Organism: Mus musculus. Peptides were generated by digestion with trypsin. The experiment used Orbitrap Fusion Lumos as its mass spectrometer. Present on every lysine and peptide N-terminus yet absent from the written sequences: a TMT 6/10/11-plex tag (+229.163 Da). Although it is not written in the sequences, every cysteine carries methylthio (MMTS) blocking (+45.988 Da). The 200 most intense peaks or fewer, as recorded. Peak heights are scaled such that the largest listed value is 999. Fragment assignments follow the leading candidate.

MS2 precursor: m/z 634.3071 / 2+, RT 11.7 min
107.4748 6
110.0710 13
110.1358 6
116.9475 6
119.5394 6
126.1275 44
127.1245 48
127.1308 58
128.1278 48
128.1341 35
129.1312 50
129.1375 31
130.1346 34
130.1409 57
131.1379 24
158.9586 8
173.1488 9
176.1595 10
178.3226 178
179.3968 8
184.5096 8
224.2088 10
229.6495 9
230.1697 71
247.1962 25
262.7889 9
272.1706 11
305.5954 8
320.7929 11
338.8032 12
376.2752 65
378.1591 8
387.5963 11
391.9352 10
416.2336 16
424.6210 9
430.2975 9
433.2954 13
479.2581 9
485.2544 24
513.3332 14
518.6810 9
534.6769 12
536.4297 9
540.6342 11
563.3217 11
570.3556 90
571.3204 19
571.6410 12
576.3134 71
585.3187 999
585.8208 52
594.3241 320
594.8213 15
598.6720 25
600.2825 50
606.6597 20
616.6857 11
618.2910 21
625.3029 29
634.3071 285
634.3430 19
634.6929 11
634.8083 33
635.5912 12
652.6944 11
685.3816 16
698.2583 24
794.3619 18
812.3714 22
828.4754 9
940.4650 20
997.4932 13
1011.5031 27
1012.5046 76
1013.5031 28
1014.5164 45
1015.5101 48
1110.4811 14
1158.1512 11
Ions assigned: 585.32 -> parent-98^2+, 634.31 -> parent^2+, 570.36 -> y3, 230.17 -> cleaved tag, 376.28 -> y1, 127.13 -> tag reporter, 130.14 -> tag reporter, 585.82 -> parent-98^2+ isotope, 129.13 -> tag reporter, 600.28 -> b4-98, 127.12 -> tag reporter, 128.13 -> tag reporter, 126.13 -> tag reporter, 128.13 -> tag reporter, 130.13 -> tag reporter, 634.81 -> parent^2+ isotope, 129.14 -> tag reporter, 625.30 -> parent-18^2+, 698.26 -> b4, 485.25 -> b3-98, 131.14 -> tag reporter, 794.36 -> b6-98, 685.38 -> y4, 416.23 -> b2, 513.33 -> y2, 110.07 -> H immonium
Top hit: GES(+79.97)DGHK (prob. 0.99)
Formula: C44[13C]8H85N12[15N]2O20P
Calculated monoisotopic mass: 1266.6011 Da
Precursor mass error: -1.2 ppm
Explained intensity: 62%
Bond coverage: 5 of 6
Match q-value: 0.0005
Residues the ladder does not order: G1-E2